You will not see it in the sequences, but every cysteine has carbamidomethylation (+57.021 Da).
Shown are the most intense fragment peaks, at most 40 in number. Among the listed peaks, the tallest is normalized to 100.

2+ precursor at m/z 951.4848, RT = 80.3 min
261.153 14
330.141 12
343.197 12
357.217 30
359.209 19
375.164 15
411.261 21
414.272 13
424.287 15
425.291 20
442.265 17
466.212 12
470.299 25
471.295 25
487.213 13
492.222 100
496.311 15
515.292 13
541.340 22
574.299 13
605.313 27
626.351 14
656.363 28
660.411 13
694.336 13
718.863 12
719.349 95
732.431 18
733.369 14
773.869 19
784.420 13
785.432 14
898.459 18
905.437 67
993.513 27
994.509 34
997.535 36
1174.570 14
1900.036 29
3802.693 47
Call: SAVVLADQNVWNICANK (prob. 0.99)
Formula: C82H132N24O26S
Theoretical neutral mass: 1900.9465 Da
Matched intensity: 49%
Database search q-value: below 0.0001
Species: Schizosaccharomyces pombe
Neutral mass: 1900.955 Da
Order not shown by the fragments: S1-V4, C14-A15, N16-K17
Peak annotations: 261.153 (y2); 357.217 (b4); 470.299 (b5); 492.222 (y4); 541.340 (b6); 605.313 (y5); 656.363 (b7); 719.349 (y6); 784.420 (b8); 898.459 (b9); 905.437 (y7); 997.535 (b10)

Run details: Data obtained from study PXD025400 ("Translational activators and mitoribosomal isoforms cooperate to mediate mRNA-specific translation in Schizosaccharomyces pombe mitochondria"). Species of origin: Schizosaccharomyces pombe 927. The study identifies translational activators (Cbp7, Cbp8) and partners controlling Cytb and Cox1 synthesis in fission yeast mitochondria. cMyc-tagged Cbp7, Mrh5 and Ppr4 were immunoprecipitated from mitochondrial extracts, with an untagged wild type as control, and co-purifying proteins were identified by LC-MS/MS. Recorded for this sample: material: mitochondria; extract: anti-cMyc immunoprecipitate. The digest was prepared with trypsin. Which instrument? timsTOF Pro.